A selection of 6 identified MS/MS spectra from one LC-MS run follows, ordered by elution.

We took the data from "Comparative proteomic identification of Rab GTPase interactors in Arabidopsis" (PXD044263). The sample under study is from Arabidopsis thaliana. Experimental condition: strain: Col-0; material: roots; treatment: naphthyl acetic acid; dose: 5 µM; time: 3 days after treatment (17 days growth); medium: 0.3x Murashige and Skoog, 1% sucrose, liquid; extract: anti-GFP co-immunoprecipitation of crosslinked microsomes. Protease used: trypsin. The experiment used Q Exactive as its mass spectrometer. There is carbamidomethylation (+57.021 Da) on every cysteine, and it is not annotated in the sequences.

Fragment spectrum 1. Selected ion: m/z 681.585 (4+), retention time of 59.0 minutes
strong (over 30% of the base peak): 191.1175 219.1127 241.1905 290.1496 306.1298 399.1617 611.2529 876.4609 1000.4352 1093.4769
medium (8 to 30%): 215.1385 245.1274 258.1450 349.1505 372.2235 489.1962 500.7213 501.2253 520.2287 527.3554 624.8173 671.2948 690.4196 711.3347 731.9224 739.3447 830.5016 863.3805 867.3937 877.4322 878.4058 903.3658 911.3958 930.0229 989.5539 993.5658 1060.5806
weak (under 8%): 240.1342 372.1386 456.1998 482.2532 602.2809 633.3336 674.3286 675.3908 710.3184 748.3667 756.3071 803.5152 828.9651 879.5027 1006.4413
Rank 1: RDHSDVSNQLYANYAIGKDVQAMK (probable)
Fragment matches:
mz,ion
876.4609,y_8+
1060.5806,y_10+
611.2529,b_5+
306.1298,b_5++
710.3184,b_6+
911.3958,b_8+
456.1998,b_8++
520.2287,b_9++

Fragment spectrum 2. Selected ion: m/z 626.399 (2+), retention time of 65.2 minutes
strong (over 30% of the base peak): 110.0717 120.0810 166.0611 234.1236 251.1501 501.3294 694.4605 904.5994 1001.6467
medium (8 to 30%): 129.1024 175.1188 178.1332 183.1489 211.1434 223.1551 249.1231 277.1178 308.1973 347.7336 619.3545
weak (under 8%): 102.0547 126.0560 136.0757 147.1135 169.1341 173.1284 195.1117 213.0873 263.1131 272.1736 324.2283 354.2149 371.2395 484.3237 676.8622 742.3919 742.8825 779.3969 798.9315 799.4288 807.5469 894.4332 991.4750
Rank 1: LHPPLPLLVPR (confident)
Fragment matches:
mz,ion
175.1188,y_1+
272.1736,y_2+
371.2395,y_3+
484.3237,y_4+
694.4605,y_6+
347.7336,y_6++
807.5469,y_7+
904.5994,y_8+
1001.6467,y_9+
501.3294,y_9++
251.1501,b_2+
354.2149,y_3-NH3+
223.1551,a_2+
183.1489,int PL-CO
195.1117,int PP
211.1434,int PL
308.1973,int PPL
324.2283,int LPL
110.0717,immonium H

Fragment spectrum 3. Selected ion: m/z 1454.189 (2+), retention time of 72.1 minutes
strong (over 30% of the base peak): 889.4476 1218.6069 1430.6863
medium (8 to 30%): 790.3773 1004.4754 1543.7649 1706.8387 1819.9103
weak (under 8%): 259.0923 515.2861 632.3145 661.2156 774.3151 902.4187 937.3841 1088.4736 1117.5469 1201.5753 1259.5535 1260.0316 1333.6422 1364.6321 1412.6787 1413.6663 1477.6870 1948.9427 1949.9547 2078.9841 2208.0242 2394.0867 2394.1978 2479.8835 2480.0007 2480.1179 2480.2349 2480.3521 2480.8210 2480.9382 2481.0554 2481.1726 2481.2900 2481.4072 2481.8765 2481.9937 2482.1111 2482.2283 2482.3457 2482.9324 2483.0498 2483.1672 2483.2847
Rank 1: DALKSGEEEELYLPDTIDVGTSNQQR (probable)
Fragment matches:
mz,ion
632.3145,y_5+
790.3773,y_7+
889.4476,y_8+
1004.4754,y_9+
1117.5469,y_10+
1218.6069,y_11+
1333.6422,y_12+
1430.6863,y_13+
1543.7649,y_14+
1706.8387,y_15+
1819.9103,y_16+
1948.9427,y_17+
2480.1179,y_22+
515.2861,b_5+
1088.4736,b_10+
1201.5753,b_11+
1364.6321,b_12+
1477.6870,b_13+
1412.6787,y_13-H2O+
1413.6663,y_13-NH3+
259.0923,int EE
1949.9547,y_17+ isotope

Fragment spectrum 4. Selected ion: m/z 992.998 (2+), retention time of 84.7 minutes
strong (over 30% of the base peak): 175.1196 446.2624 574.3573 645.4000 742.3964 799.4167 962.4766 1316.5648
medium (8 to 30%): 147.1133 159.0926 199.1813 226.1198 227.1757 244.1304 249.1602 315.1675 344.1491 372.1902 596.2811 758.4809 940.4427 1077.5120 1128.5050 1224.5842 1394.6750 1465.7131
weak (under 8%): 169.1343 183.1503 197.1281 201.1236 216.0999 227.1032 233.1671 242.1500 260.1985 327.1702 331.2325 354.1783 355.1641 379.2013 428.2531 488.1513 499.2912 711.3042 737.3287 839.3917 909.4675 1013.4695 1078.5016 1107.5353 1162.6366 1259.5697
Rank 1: IYSGVAGLFDYGPPGCAIK (confident)
Fragment matches:
mz,ion
147.1133,y_1+
260.1985,y_2+
331.2325,y_3+
742.3964,y_7+
799.4167,y_8+
962.4766,y_9+
1077.5120,y_10+
1224.5842,y_11+
1394.6750,y_13+
1465.7131,y_14+
249.1602,a_2+
226.1198,int SGV-H2O
242.1500,int AGL
244.1304,int SGV
315.1675,int SGVA

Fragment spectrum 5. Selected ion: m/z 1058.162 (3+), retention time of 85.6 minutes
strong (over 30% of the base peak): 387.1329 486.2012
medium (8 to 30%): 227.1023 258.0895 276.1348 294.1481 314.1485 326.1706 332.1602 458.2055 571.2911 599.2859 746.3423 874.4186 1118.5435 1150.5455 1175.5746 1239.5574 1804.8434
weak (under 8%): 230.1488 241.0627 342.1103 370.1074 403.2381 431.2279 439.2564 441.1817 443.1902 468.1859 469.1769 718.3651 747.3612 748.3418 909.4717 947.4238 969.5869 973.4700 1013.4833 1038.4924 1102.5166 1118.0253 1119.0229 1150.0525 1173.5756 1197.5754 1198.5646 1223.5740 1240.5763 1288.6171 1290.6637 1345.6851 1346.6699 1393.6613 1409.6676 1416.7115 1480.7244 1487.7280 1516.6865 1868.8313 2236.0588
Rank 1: CPEVLFQPSFVGMEAAGIHETTYNSIM(ox)K (probable)
Fragment matches:
mz,ion
294.1481,y_2+
973.4700,y_8+
1102.5166,y_9+
1239.5574,y_10+
1409.6676,y_12+
1480.7244,y_13+
1868.8313,y_17+
1150.0525,y_21++
1393.6613,y_25++
258.0895,b_2+
387.1329,b_3+
486.2012,b_4+
599.2859,b_5+
746.3423,b_6+
874.4186,b_7+
230.1488,y_2-CH4SO+
276.1348,y_2-H2O+
909.4717,y_8-CH4SO+
1175.5746,y_10-CH4SO+
1416.7115,y_13-CH4SO+
1804.8434,y_17-CH4SO+
468.1859,b_4-H2O+
458.2055,a_4+
571.2911,a_5+
227.1023,int PE
314.1485,int PSF-H2O
326.1706,int PEV
332.1602,int PSF
431.2279,int PSFV
439.2564,int PEVL

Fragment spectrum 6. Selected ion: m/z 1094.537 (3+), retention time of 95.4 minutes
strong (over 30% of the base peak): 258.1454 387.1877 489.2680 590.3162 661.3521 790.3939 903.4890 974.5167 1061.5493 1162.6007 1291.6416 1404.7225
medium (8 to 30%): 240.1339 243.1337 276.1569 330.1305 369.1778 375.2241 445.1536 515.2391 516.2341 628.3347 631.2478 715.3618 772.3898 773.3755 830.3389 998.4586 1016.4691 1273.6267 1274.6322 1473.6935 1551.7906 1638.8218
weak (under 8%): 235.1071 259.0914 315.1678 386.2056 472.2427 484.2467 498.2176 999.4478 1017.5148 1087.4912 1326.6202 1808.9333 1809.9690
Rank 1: SVAEEDGQSLAEKEGLSFLETSALEATNVEK (confident)
Fragment matches:
mz,ion
276.1569,y_2+
375.2241,y_3+
489.2680,y_4+
590.3162,y_5+
661.3521,y_6+
790.3939,y_7+
974.5167,y_9+
1061.5493,y_10+
1162.6007,y_11+
1291.6416,y_12+
1404.7225,y_13+
1551.7906,y_14+
1638.8218,y_15+
1808.9333,y_17+
258.1454,b_3+
387.1877,b_4+
516.2341,b_5+
1087.4912,b_11+
472.2427,y_4-NH3+
772.3898,y_7-H2O+
773.3755,y_7-NH3+
1273.6267,y_12-H2O+
240.1339,b_3-H2O+
369.1778,b_4-H2O+
498.2176,b_5-H2O+
1326.6202,b_13-H2O+
235.1071,int SF
243.1337,int LE
259.0914,int EE
315.1678,int KEG
330.1305,int AEE
386.2056,int GQSL
1274.6322,y_12-H2O+ isotope